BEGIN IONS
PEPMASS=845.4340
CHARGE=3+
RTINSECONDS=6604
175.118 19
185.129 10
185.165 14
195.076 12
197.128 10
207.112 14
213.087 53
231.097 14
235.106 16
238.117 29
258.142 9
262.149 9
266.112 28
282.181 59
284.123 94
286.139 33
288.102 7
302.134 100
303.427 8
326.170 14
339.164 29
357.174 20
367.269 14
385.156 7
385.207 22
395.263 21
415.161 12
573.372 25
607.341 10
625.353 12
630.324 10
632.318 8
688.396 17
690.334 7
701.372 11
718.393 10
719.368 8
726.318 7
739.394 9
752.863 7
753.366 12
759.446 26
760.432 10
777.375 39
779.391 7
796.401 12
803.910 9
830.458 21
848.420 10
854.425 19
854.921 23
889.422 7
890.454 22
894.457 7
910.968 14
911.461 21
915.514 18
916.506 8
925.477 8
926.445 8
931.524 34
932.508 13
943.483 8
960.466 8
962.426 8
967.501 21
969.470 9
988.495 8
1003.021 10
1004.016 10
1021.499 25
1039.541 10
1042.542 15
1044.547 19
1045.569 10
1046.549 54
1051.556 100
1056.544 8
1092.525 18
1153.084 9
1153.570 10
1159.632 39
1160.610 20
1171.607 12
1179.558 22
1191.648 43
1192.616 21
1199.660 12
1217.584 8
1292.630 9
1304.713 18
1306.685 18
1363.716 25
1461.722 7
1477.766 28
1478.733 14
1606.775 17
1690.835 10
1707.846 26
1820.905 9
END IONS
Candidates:
* ETAMPALLTENGFIDTAADANKLK [99%]
Modifications: none; Calculated mass: 2533.2734 Da; Backbone bonds with an ion: 18 of 23; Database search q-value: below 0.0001; Source protein: N-acetylmuramoyl-L-alanine amidase (BATR1942_06515, A0ABM5LWM4); Protein positions: 132-155; Organism: Bacillus atrophaeus; Precursor neutral mass: 2533.280 Da; Order taken from the database: E1-T2, A20-K24
Fragment assignments: y5 573.372, y6 688.396, y7 759.446, y8 830.458, y9 931.524, y10 1046.549, y11 1159.632, y12 1306.685, y13 1363.716, y14 1477.766, y14^2 739.394, y15^2 803.910, y16 1707.846, y16^2 854.425, y17 1820.905, y17^2 910.968, y18^2 967.501, y19^2 1003.021, y20^2 1051.556, b2 231.097, b3 302.134, y16-NH3 1690.835, y20-H2O^2 1042.542, b2-H2O 213.087, b3-H2O 284.123, b4-H2O 415.161, b11-H2O 1153.570, internal AL 185.129, internal PAL 282.181, internal PALL 395.263, internal PALLTE 625.353, y16^2 iso1 854.921
Probable second peptide in the scan: DGIVIFEGEVDVLKR (2+), giving y1 175.118, b3 286.139, b4 385.207, b9 960.466, y11 1304.713

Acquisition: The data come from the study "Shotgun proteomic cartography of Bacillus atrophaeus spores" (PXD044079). Source species: Bacillus atrophaeus ATCC 9372. The sample: strain: ATCC 9372; material: spores; extract: SDS-PAGE single band, trypsin digest. The digest was prepared with trypsin. These spectra were measured on Q Exactive HF.